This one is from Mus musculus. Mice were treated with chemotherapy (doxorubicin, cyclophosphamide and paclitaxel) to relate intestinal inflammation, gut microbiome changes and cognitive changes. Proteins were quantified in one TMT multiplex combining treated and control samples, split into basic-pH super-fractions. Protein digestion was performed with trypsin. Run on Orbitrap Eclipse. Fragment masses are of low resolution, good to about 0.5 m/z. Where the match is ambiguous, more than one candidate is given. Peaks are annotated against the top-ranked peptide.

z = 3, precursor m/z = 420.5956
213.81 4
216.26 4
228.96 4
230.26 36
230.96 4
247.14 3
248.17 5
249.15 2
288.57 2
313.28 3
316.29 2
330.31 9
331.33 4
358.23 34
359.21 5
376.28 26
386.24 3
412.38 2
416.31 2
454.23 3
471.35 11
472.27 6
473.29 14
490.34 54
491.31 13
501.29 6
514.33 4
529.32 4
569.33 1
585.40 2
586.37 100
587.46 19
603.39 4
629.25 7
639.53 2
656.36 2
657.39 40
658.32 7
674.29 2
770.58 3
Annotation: 330.31: a1, 358.23: b1, 359.21: b1 iso1, 376.28: y1, 471.35: b2, 473.29: y2-17, 490.34: y2, 491.31: y2 iso1, 585.40: y3-18, 586.37: b3, 587.46: b3 iso1, 603.39: y3, 657.39: b4, 658.32: b4 iso1, 770.58: b5
Candidate peptides:
* (tmt)-QLDALNK(tmt) (very high)
Mods: a TMT 6/10/11-plex tag on the N-terminus and a TMT 6/10/11-plex tag on K7
Molecular formula: C50[13C]8H100N12[15N]2O16
Precursor mass error: -0.1 ppm
Share of listed intensity explained: 75%
Backbone bonds with an ion: 6 of 6
Order not fixed by the main ion series: none